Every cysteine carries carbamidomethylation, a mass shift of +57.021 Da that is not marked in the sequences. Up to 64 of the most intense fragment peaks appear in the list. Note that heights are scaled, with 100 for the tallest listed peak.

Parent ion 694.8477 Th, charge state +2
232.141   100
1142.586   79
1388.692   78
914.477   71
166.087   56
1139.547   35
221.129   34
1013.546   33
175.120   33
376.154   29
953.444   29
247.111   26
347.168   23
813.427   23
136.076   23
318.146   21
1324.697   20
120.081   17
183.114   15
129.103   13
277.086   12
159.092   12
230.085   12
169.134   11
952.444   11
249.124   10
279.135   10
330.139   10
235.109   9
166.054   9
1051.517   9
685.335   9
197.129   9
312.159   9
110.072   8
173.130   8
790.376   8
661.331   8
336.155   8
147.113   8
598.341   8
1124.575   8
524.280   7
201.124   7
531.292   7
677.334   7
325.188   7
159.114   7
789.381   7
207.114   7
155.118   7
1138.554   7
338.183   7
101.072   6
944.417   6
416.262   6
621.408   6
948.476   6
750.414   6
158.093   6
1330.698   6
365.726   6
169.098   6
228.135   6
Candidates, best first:
- VM[Oxidation]EVTSQFLYR | confident
Source protein: Fatty acid synthase subunit beta (SMACR_00840, A0A8S8ZKQ6)
Species: Sordaria macrospora
Neutral mass: 1387.681 Da
Order not shown by the fragments: V1-M2, S6-Q7, F8-L9
Ion assignments:
- 175.12: y1
- 338.18: y2
- 598.34: y4
- 813.43: y6
- 914.48: y7
- 1013.55: y8
- 1142.59: y9
- 247.11: b2
- 376.15: b3
- 1051.52: b9
- 158.09: y1-NH3
- 1124.58: y9-H2O
- 183.11: b2-CH4SO
- 312.16: b3-CH4SO
- 1388.69: precursor
- 101.07: imm(Q)
- 120.08: imm(F)
- 136.08: imm(Y)

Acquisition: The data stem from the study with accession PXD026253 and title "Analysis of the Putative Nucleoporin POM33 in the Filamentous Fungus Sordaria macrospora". In terms of species, the sample is from Sordaria macrospora. The sample: material: mycelium; medium: biomalt maize medium (BMM), liquid; time: 3 days growth; extract: anti-TagRFP-T pulldown, in-gel tryptic digest. Proteins were proteolysed with trypsin. Data acquired on Q Exactive HF. Fragments with a clear isotope pattern were recalculated as singly charged ions.